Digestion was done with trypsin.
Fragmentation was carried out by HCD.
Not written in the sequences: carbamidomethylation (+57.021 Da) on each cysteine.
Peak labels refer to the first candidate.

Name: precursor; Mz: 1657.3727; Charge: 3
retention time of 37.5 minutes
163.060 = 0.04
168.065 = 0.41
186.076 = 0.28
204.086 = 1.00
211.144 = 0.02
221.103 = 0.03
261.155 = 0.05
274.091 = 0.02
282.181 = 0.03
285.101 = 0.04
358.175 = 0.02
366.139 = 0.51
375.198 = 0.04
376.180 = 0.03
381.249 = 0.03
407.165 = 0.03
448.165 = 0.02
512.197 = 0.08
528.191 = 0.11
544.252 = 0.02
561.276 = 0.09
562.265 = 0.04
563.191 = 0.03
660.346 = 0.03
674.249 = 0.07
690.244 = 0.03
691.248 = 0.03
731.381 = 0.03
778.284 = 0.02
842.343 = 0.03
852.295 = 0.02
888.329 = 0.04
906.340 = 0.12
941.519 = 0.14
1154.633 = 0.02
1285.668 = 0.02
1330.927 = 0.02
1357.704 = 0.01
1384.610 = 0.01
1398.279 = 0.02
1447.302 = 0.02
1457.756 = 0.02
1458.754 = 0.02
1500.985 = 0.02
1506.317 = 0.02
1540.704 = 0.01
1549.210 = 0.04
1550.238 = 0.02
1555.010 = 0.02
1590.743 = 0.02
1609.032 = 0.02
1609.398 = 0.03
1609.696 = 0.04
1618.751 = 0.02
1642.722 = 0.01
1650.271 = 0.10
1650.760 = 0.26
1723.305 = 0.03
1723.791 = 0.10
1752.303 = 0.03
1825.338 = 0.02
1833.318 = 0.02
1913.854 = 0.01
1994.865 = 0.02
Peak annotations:
  261.155 y3
  375.198 y4
  561.276 y5
  660.346 y6
  731.381 y7
  941.519 y9
  1154.633 y11
  1285.668 y12
  1457.756 y14
  285.101 b2
  448.165 b3
  563.191 b4
  691.248 b5
  778.284 b6
  906.340 b7
  358.175 y4-NH3
  544.252 y5-NH3
  221.103 b2-CH4SO
  842.343 b7-CH4SO
  888.329 b7-H2O
  168.065 ox HexNAc-2H2O
  186.076 ox HexNAc-H2O
  204.086 ox HexNAc
  366.139 ox HexHexNAc
  512.197 ox HexHexNAcFuc
  528.191 ox Hex2HexNAc
  1650.271 Y1^2
  1913.854 Y4^2
  1994.865 Y5^2
  211.144 internal-PI
  282.181 internal-PIA
  381.249 internal-VPIA
  1458.754 y14 13C
  1650.760 Y1^2 13C
Possible sequences:
- M[Oxidation]HYDQSQPPYYNVTAMNVPIAVWNGGK carrying about 1874 Da of N-glycan of unsettled composition (90%)
Observed mass: 4969.096 Da